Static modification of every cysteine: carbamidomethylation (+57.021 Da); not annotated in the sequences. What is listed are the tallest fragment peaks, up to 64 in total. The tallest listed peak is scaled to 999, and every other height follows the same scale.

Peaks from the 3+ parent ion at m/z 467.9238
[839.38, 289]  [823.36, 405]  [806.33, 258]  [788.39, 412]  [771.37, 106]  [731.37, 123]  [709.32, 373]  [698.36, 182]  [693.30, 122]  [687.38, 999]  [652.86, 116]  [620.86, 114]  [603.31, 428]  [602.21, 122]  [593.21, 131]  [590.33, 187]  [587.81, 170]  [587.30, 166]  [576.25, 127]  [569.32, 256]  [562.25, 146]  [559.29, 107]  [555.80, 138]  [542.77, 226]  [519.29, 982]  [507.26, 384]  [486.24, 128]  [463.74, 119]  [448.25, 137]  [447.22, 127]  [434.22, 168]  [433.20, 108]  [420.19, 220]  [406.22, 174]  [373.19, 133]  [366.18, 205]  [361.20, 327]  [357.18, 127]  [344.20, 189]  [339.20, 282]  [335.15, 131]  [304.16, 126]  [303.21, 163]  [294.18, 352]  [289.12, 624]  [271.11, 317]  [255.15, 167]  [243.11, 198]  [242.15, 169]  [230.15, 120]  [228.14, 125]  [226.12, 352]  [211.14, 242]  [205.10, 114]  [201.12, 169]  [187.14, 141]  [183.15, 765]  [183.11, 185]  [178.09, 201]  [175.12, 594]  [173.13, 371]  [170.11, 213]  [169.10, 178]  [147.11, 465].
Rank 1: PLQM[Oxidation]TKPAPQFK
Conf.: very high, 99%
Formula: C64H104N16O17S | Error: +0.7 ppm | Matched intensity: 34% | Backbone bonds with an ion: 9 of 11 | Source protein: thioredoxin-dependent peroxiredoxin (692638, A0A8R2G729) | Residues: 54-65 | Taxon: Bombyx mori | Neutral mass: 1400.750 Da | Order not fixed by the main ion series: T5-K6, P9-Q10
Fragment ions: y1 = 147.11 | y2 = 294.18 | y4 = 519.29 | y5 = 590.33 | y6 = 687.38 | y6^2+ = 344.20 | y11^2+ = 652.86 | b2 = 211.14 | b3 = 339.20 | b4 = 486.24 | y10-H2O^2+ = 587.30 | y10-NH3^2+ = 587.81 | y11-CH4SO^2+ = 620.86 | b6-NH3 = 698.36 | a2 = 183.15 | internal-PQF = 373.19

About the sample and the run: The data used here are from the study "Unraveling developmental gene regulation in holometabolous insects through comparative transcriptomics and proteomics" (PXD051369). The sample was taken from Bombyx mori. Sample details: material: whole animal; time: pupa, day 3 post-pupation; stage: pupa. Protease for the digest: trypsin. Instrument and fragmentation method: Orbitrap Exploris 480, HCD.